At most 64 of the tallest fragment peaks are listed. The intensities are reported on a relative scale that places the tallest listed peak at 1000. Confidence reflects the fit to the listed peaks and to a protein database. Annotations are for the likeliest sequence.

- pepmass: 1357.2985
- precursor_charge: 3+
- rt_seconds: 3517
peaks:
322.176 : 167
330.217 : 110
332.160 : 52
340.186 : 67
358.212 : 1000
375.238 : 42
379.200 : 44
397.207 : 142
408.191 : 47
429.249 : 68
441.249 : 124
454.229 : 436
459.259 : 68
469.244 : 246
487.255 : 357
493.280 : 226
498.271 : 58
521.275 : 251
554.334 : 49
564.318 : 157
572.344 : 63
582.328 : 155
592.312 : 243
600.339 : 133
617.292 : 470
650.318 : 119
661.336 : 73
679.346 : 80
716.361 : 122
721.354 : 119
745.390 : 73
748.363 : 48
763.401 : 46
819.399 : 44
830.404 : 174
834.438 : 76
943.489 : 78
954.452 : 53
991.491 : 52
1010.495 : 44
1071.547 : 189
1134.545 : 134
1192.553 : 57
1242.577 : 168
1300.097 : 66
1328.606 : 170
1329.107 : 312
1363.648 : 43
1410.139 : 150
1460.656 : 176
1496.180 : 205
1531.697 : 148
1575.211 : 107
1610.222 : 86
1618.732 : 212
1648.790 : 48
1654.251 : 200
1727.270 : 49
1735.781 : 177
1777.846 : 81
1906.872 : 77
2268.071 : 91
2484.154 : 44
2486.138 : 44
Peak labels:
mz,ion
397.207,y3 +YSK
454.229,y4 +G
617.292,y5 +Y
716.361,y6 +V
830.404,y7 +N
943.489,y8 +L
1071.547,y10 +GA
1363.648,y12 +YE
1648.790,y14 +RE
1777.846,y15 +E
1906.872,y16 +E
1010.495,y17^2 +I
2268.071,y19 +TF
1134.545,y19^2
2484.154,y21 +TD
1242.577,y21^2
1300.097,y22^2 +D
1328.606,y23^2 +G
1410.139,y24^2 +Y
1460.656,y25^2 +T
1496.180,y26^2 +A
1531.697,y27^2 +A
1575.211,y28^2 +S
1618.732,y29^2 +S
1654.251,y30^2 +A
1735.781,y31^2 +Y
340.186,b3 +EIP
487.255,b4 +F
600.339,b5 +L
763.401,b6 +Y
834.438,b7 +A
379.200,y3-18
1610.222,y29-17^2
1727.270,y31-17^2
322.176,b3-18
469.244,b4-18
582.328,b5-18
745.390,b6-18
459.259,a4
572.344,a5
358.212,internal IPF
521.275,internal PFLY
592.312,internal PFLYA
679.346,internal PFLYAS
1329.107,y23^2 iso1
Best candidate: EIPFLYASSAATYGDTDTFIEEREYEGALNVYGYSK
P(correct): 99%
Calculated mass: 4068.8793 Da
Mass error: -1.4 ppm
Intensity explained: 83%
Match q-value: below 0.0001
Protein match: ADP-L-glycero-D-manno-heptose-6-epimerase (hldD, B6EPB6)
Protein's organism: Aliivibrio salmonicida

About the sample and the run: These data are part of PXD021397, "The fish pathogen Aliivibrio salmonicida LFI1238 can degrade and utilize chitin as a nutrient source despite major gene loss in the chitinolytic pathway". The sample is from Aliivibrio salmonicida LFI1238. Conditions of this sample: strain: LFI1238; medium: minimal medium with 1% beta-chitin as sole carbon source; time: mid-exponential phase. Protease: trypsin. The spectra come from Q Exactive, and fragmentation was by HCD.